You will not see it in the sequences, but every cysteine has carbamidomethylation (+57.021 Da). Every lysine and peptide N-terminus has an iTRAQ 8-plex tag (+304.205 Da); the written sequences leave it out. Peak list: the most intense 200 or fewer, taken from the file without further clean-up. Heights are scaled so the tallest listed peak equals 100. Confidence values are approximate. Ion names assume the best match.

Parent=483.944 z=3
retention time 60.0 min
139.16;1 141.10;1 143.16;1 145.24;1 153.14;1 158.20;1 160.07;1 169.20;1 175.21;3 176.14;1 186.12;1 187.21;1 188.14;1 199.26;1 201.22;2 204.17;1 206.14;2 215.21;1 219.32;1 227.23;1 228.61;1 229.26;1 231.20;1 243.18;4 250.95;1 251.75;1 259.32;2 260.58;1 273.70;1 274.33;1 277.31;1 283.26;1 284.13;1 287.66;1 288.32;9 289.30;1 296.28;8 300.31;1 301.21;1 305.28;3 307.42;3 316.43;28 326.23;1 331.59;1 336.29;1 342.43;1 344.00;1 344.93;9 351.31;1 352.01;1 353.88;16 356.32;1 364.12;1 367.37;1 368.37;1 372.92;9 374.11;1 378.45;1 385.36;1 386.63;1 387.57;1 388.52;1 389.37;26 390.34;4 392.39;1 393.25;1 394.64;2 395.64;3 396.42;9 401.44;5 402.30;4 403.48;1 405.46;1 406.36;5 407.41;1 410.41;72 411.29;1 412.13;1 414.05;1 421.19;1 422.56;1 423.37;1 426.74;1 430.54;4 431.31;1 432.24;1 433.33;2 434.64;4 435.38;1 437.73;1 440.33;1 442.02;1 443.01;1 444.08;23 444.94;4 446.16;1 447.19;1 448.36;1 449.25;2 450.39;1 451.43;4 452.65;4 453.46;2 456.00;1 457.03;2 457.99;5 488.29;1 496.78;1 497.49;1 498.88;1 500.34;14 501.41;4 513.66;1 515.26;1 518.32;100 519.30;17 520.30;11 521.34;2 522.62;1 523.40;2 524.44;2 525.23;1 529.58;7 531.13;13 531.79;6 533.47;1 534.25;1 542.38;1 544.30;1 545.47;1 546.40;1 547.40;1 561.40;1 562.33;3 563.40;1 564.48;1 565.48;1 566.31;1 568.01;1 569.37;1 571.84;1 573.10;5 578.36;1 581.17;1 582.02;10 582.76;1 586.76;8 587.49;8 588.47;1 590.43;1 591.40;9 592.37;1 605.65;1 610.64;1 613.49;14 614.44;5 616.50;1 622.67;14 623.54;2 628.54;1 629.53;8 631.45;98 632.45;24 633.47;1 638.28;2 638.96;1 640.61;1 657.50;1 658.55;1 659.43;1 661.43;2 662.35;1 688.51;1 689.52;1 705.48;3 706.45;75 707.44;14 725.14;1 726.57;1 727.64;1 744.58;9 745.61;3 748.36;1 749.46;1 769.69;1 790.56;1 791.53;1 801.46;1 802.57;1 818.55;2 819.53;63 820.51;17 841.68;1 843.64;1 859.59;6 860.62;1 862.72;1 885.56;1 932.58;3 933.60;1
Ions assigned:
175.21 y1
288.32 y2
389.37 y3
518.32 y4
631.45 y5
316.43 y5(2+)
744.58 y6
372.92 y6(2+)
859.59 y7
430.54 y7(2+)
406.36 b1
591.40 b3
706.45 b4
353.88 b4(2+)
819.53 b5
410.41 b5(2+)
932.58 b6
582.02 b8(2+)
500.34 y4-H2O
613.49 y5-H2O
390.34 y3+i
407.41 b1+i
519.30 y4+i
592.37 b3+i
632.45 y5+i
707.44 b4+i
745.61 y6+i
820.51 b5+i
860.62 y7+i
933.60 b6+i
Top hit: TNADIIETLR, high, 99%
Modifications: only the fixed ones
Molecular formula: C55[13C]7H108N17[15N]O21
Explained intensity: 68%
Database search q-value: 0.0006
Protein: Myocyte-specific enhancer factor 2D (Mef2d, O89038)

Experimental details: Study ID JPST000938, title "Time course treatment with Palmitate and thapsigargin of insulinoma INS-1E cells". The analysed material came from Rattus rattus. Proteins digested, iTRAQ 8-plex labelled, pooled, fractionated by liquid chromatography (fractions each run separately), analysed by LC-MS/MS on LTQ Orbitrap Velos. Sample conditions: material: INS-1E insulinoma cells; strain: INS-1E. Proteolysis: trypsin. Fragmentation: CID; instrument: LTQ Orbitrap Velos. The fragment scans are low resolution (about ±0.5 m/z).